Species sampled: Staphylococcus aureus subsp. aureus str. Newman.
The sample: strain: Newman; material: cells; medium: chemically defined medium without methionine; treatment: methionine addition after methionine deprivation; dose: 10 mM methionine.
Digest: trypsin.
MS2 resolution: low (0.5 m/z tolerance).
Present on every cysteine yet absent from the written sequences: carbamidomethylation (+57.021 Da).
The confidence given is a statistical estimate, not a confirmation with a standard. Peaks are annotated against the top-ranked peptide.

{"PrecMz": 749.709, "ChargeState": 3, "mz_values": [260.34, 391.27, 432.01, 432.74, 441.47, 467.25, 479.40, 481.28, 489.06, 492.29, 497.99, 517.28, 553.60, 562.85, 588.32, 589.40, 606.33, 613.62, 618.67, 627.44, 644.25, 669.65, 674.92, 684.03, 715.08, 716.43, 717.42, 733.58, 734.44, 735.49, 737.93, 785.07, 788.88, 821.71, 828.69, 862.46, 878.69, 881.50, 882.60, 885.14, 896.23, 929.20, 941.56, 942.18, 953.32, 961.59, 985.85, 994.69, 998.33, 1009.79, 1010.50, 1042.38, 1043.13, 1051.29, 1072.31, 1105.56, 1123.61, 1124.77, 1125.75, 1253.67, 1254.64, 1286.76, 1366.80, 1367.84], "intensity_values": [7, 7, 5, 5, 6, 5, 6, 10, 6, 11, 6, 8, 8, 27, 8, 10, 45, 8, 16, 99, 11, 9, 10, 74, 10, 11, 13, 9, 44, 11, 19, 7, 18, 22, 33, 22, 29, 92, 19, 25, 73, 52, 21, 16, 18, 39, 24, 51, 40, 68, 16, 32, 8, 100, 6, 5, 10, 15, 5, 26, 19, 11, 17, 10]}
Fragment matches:
y2 +LK	260.34
y3 +M	391.27
y4 +T	492.29
y5 +N	606.33
y6 +Q	734.44
y7 +F	881.50
y7^2	441.47
y8^2 +I	497.99
y9 +E	1123.61
y10 +Y	1286.76
y10^2	644.25
b4	517.28
b7 +SEE	862.46
b7^2	432.01
b8 +V	961.59
b8^2	481.28
b10 +YE	1253.67
b10^2	627.44
b11 +I	1366.80
b11^2	684.03
b13^2 +FQ	821.71
b14^2 +N	878.69
b15^2 +T	929.20
b17^2 +ML	1051.29
y5-H2O	588.32
y5-NH3	589.40
y6-NH3	717.42
y9-H2O	1105.56
b11-H2O^2	674.92
b6-NH3 or y6-H2O	716.43
b16^2 or y8	994.69
y6+i	735.49
y7+i	882.60
b10+i	1254.64
b11+i	1367.84
Top candidate: RFNVSEEVYEIFQNTMLK, probability 0.99
Modified residues: none | Monoisotopic mass: 2246.1042 Da | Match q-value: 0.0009 | Protein match: Transketolase (tkt, P66962) | Residues: 284-301 | Observed mass: 2246.105 Da | Residues the ladder does not order: R1-V4, S5-E7